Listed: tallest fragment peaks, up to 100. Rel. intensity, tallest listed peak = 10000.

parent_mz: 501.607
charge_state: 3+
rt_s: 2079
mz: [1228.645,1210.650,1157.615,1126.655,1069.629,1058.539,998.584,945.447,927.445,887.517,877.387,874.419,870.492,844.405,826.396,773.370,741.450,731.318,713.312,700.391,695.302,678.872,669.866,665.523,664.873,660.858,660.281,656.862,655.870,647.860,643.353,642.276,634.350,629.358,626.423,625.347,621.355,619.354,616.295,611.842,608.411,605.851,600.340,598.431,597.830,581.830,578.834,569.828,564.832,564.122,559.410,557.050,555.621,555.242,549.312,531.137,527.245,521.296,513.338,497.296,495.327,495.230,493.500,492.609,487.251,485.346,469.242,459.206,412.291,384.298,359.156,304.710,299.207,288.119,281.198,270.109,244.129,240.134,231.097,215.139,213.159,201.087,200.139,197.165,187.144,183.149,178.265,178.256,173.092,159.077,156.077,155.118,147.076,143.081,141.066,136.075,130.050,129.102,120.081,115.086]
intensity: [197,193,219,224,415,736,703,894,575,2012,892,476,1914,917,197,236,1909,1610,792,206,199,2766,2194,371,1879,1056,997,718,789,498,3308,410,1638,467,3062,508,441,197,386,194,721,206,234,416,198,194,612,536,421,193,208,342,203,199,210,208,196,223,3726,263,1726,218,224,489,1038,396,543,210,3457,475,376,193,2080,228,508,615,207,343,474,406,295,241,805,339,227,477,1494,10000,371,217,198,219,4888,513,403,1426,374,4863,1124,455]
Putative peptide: KAVLTIDEKGTEAAG
How sure: firm, 99%
Next best: none in contention
Chemical formula: C64H111N17O24
Calculated monoisotopic mass: 1501.7988 Da
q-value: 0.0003
Protein match: Alpha-1-antitrypsin (SERPINA1, P01009)
Location: 359-373
Precursor neutral mass: 1501.799 Da
Order not shown by the fragments: K1-A2, G10-T11, A14-G15
Assignments:
147.08,y_2
513.34,b_5
412.29,b_4
643.35,b_12(2+)
626.42,b_6
678.87,b_13(2+)
669.87,b_13-H2O(2+)
299.21,b_3
870.49,b_8
741.45,b_7
495.33,b_5-H2O
634.35,b_12-H2O(2+)
877.39,y_9
200.14,b_2
608.41,b_6-H2O
998.58,b_9
270.11,GTE-H2O internal
578.83,b_11(2+)
569.83,b_11-H2O(2+)
143.08,AA internal
281.20,b_3-H2O
384.30,a_4
231.10,TE internal
115.09,AA-CO internal
598.43,a_6
215.14,LT internal
141.07,GT-H2O internal
485.35,a_5
616.30,y_7-NH3
359.16,GTEA internal
173.09,EA-CO internal
213.16,VL internal
201.09,EA internal
288.12,GTE internal
187.14,LT-CO internal
159.08,GT internal
459.21,TIDE internal
304.71,b_6-H2O(2+)

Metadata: This one is from Homo sapiens. The workflow contained no protease digestion step. The spectra come from Orbitrap Fusion Lumos, and fragmentation was by HCD.